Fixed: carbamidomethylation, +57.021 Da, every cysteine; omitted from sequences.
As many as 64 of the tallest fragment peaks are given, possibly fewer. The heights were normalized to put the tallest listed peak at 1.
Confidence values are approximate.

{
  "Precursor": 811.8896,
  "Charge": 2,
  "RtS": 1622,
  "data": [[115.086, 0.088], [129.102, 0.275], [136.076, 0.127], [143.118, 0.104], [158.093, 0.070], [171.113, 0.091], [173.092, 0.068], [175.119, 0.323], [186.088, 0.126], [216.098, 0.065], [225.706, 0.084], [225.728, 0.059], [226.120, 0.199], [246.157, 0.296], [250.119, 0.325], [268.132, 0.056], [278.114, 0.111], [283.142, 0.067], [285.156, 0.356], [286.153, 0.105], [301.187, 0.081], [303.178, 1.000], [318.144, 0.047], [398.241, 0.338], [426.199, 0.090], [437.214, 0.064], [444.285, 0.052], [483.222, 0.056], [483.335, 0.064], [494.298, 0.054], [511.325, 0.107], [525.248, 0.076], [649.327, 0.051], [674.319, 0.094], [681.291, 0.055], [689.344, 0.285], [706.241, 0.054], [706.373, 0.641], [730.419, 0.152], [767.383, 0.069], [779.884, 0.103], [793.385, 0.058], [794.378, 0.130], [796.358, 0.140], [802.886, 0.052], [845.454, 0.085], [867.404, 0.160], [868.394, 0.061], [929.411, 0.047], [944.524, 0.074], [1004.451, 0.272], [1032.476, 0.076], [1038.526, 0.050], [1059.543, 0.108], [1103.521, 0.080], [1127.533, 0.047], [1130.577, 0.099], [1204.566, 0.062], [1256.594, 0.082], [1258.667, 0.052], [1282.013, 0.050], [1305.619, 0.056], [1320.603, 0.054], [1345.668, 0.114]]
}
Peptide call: GLM(ox)TTVHAYTNDQR
Confidence in the match: confident
Explained intensity: 34% | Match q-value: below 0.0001 | Protein match: Type I glyceraldehyde-3-phosphate dehydrogenase (gap, A0ABY6I3E6) | Location: 174-187 | Protein's organism: Streptomyces peucetius | Observed mass: 1621.765 Da
Assigned peaks:
mz,ion
136.076,Imm-Y
143.118,a2
158.093,y1-17
171.113,b2
175.119,y1
286.153,y2-17
303.178,y2
318.144,b3
779.884,prec-64^2
796.358,y6
802.886,prec-18^2
867.404,y7
1004.451,y8
1103.521,y9
1204.566,y10
1256.594,b12-64
1305.619,y11
1320.603,b12

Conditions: In terms of species, the sample is from Streptomyces peucetius subsp. caesius. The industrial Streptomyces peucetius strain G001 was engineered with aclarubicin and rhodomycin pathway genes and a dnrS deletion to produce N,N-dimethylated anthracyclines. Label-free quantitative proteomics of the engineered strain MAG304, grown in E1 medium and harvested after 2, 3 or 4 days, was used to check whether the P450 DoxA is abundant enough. The digesting enzyme was trypsin. Measured on Q Exactive HF (HCD).